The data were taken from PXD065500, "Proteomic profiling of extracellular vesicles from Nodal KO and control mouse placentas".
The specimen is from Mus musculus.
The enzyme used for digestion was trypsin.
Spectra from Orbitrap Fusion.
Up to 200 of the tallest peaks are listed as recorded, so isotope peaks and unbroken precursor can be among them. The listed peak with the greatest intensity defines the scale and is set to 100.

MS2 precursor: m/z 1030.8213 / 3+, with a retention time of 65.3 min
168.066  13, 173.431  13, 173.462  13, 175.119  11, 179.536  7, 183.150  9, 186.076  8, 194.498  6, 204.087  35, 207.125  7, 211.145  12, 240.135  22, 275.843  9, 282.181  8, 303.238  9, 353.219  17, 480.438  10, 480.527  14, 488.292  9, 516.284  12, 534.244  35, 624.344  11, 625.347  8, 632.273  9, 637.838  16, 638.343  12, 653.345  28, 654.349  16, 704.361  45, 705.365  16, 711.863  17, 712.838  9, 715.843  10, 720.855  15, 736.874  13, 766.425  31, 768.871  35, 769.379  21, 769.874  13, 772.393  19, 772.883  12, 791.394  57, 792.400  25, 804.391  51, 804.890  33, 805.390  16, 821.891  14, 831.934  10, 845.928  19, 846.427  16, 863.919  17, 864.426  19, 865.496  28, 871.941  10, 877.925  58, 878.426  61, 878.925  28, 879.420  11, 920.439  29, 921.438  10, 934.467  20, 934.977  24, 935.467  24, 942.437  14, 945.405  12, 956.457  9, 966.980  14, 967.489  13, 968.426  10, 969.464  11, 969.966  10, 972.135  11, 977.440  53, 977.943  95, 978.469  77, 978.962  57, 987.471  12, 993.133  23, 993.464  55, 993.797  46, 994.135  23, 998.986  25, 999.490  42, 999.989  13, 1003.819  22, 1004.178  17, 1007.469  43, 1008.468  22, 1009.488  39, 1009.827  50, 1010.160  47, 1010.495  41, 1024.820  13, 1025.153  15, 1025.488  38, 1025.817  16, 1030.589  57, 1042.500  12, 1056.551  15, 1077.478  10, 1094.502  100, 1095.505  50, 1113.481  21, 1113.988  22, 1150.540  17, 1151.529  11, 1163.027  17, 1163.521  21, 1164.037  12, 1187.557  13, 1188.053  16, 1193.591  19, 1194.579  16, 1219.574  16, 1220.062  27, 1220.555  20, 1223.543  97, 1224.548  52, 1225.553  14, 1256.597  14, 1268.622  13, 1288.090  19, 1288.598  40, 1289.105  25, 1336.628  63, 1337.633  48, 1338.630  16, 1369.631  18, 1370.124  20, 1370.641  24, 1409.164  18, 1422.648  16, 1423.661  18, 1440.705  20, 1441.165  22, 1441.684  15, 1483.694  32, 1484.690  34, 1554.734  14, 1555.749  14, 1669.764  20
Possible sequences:
1) IPAAYHLVSQGHM[Oxidation]DAFLESSESPTETTR	0.99
PTMs: oxidation on M13
Chemical formula: C133H204N36O47S
Error: +0.7 ppm
Intensity explained: 72%
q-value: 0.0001
Protein: Alpha-2-macroglobulin-P (A2m, Q6GQT1)
Species: Mus musculus
Precursor neutral mass: 3089.442 Da
Peak annotations: y1 at 175.119, y6 at 704.361, y7 at 791.394, y8 at 920.439, y9 at 1007.469, y10 at 1094.502, y11 at 1223.543, y12 at 1336.628, y13 at 1483.694, y14 at 1554.734, y15 at 1669.764, y17^2+ at 977.440, y20^2+ at 1113.481, y21^2+ at 1163.027, y22^2+ at 1219.574, y23^2+ at 1288.090, y24^2+ at 1369.631, y27^3+ at 993.133, b2 at 211.145, b3 at 282.181, b4 at 353.219, b5 at 516.284, b6 at 653.345, b7 at 766.425, b8 at 865.496, b12^2+ at 637.838, b14^2+ at 768.871, b15^2+ at 804.391, b16^2+ at 877.925, b17^2+ at 934.467, b18^2+ at 998.986, b19^2+ at 1042.500, b21^2+ at 1150.540, y10-NH3 at 1077.478, y17-H2O^2+ at 968.426, y22-CH4SO^2+ at 1187.557, y24-CH4SO^2+ at 1337.633, a2 at 183.150, a5 at 488.292, a6 at 625.347, precursor-CH4SO^3+ at 1009.488, precursor-H2O^3+ at 1024.820, internal PAA at 240.135, b12^2+ M+1 at 638.343, b6 M+1 at 654.349, y6 M+1 at 705.365, b14^2+ M+1 at 769.379, b14^2+ M+2 at 769.874, y7 M+1 at 792.400, b15^2+ M+1 at 804.890, b15^2+ M+2 at 805.390, b16^2+ M+1 at 878.426, b16^2+ M+2 at 878.925, b16^2+ M+3 at 879.420, y8 M+1 at 921.438, b17^2+ M+1 at 934.977, b17^2+ M+2 at 935.467, y17^2+ M+1 at 977.943, y27^3+ M+1 at 993.464, y27^3+ M+2 at 993.797, y27^3+ M+3 at 994.135, b18^2+ M+1 at 999.490, b18^2+ M+2 at 999.989, y9 M+1 at 1008.468, precursor-CH4SO^3+ M+1 at 1009.827, precursor-CH4SO^3+ M+2 at 1010.160, precursor-CH4SO^3+ M+3 at 1010.495, precursor-H2O^3+ M+1 at 1025.153, precursor-H2O^3+ M+2 at 1025.488, precursor-H2O^3+ M+3 at 1025.817, y10 M+1 at 1095.505, y20^2+ M+1 at 1113.988, y21^2+ M+1 at 1163.521, y21^2+ M+2 at 1164.037, y22-CH4SO^2+ M+1 at 1188.053, y22^2+ M+1 at 1220.062, y22^2+ M+2 at 1220.555, y11 M+1 at 1224.548, y11 M+2 at 1225.553, y23^2+ M+1 at 1288.598, y23^2+ M+2 at 1289.105, y24^2+ M+1 at 1370.124, y24^2+ M+2 at 1370.641, y13 M+1 at 1484.690, y14 M+1 at 1555.749